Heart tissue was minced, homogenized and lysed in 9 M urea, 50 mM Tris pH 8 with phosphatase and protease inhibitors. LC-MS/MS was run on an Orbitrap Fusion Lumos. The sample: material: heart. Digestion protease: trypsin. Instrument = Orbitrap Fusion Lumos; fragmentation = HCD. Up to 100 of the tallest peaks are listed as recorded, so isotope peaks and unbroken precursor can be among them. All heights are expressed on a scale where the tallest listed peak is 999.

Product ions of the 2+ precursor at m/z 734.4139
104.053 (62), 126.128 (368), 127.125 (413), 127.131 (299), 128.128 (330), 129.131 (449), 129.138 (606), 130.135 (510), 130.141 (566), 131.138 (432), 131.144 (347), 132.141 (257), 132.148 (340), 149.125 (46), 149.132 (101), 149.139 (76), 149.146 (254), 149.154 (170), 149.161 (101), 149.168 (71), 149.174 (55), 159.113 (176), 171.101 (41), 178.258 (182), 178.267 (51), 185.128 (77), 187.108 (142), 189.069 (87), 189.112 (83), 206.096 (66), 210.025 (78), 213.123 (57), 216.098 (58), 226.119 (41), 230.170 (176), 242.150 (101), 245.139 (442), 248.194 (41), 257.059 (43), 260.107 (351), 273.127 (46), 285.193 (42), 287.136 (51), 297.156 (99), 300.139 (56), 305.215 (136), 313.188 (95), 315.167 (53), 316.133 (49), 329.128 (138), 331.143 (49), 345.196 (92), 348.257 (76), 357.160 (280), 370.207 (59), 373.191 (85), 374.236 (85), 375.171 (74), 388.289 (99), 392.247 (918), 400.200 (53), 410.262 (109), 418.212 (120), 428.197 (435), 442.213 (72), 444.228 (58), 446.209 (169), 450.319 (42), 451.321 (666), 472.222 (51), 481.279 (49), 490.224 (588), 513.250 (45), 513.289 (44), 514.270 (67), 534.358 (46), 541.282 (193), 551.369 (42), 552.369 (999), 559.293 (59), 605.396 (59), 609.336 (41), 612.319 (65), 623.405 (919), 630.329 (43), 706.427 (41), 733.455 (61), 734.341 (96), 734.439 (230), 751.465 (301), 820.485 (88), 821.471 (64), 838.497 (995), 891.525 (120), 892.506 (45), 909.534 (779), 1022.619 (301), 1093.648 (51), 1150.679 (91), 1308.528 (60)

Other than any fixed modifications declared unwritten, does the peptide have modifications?
Yes. What should be reported: a TMTpro tag on K12.

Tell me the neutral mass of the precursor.
Result 1466.813 Da; calc: (m/z − 1.00728) × 2.

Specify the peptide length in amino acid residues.
Residues: 12.

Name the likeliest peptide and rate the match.
* SVMGALASQATK(+304.21): high, 99%

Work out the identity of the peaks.
* 104.053 = Imm-M
* 126.128 = reporter
* 127.125 = reporter
* 127.131 = reporter
* 128.128 = reporter
* 129.131 = reporter
* 129.138 = reporter
* 130.135 = reporter
* 130.141 = reporter
* 131.138 = reporter
* 131.144 = reporter
* 132.141 = reporter
* 132.148 = reporter
* 159.113 = a2
* 185.128 = internal-AL
* 187.108 = b2
* 189.069 = internal-MG
* 216.098 = internal-SQ
* 242.150 = internal-GAL
* 260.107 = internal-MGA
* 287.136 = internal-ASQ
* 300.139 = b3-H2O
* 305.215 = tag ion
* 313.188 = internal-GALA
* 357.160 = b4-H2O
* 373.191 = internal-MGAL
* 375.171 = b4
* 418.212 = a5
* 428.197 = b5-H2O
* 446.209 = b5
* 451.321 = y1
* 534.358 = y2-H2O
* 541.282 = b6-H2O
* 552.369 = y2
* 559.293 = b6
* 605.396 = y3-H2O
* 612.319 = b7-H2O
* 623.405 = y3
* 630.329 = b7
* 733.455 = y4-H2O
* 751.465 = y4
* 820.485 = y5-H2O
* 821.471 = y5-NH3
* 838.497 = y5
* 891.525 = y6-H2O
* 892.506 = y6-NH3
* 909.534 = y6
* 1022.619 = y7
* 1093.648 = y8
* 1150.679 = y9

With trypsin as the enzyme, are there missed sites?
No.

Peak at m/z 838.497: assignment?
The peak at m/z 838.497 is the ion y5, which here means the last 5 residues (SQATK), charge 1+.

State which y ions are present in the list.
y1, y2, y3, y4, y5, y6, y7, y8 and y9.

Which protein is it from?
26S proteasome non-ATPase regulatory subunit 4 (Psmd4, O35226), residues 353 to 364.